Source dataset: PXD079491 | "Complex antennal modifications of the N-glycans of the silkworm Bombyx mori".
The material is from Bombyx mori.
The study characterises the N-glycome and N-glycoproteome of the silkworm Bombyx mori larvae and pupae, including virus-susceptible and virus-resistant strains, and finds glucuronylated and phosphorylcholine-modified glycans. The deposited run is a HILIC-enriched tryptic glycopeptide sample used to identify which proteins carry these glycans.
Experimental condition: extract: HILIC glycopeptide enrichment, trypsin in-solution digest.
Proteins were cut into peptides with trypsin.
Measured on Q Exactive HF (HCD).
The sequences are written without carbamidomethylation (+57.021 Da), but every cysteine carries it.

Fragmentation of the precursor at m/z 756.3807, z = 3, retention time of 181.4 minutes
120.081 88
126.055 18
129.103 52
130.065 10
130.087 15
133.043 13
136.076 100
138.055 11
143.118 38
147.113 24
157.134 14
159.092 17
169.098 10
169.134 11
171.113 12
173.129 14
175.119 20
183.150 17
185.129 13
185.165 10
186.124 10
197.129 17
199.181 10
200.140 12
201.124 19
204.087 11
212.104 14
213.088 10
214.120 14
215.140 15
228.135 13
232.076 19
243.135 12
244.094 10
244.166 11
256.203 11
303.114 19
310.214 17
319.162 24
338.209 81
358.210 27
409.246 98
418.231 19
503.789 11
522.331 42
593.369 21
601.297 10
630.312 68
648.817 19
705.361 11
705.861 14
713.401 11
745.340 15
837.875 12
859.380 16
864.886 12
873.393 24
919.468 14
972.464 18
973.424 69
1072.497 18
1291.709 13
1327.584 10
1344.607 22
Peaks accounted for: y1 147.113, y3 319.162, y4 418.231, y6 630.312, y7 745.340, y8 859.380, y9 973.424, y10 1072.497, y13 1344.607, y16++ 837.875, y17++ 873.393, b3 338.209, b4 409.246, b5 522.331, b6 593.369, y1-H2O 129.103, y1-NH3 130.087, y13-NH3 1327.584, y17-NH3++ 864.886, a2 197.129, a3 310.214, AV-CO internal 143.118, IA-CO internal 157.134, AV internal 171.113, TV-CO internal 173.129, IA internal 185.129, VN-CO internal 186.124, TV internal 201.124, DP internal 213.088, VN internal 214.120, AVG internal 228.135, AC internal 232.076, ACA internal 303.114, C(cam) immonium 133.043
Proposed sequence: [-17.0265]-QIIALACAVGNTVNNDPDVGDK
Reliability: confident, 99%
Modifications: cyclisation to pyroglutamate on the N-terminus | Monoisotopic mass: 2266.0900 Da | Bonds covered: 13 of 21 | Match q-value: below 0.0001 | Protein match: Alpha-1,4 glucan phosphorylase (100144545, B2CMB5) | Location: 618-639 | Order not fixed by the main ion series: Q1-I3, C7-V9, G10-T12, P17-D18, G20-D21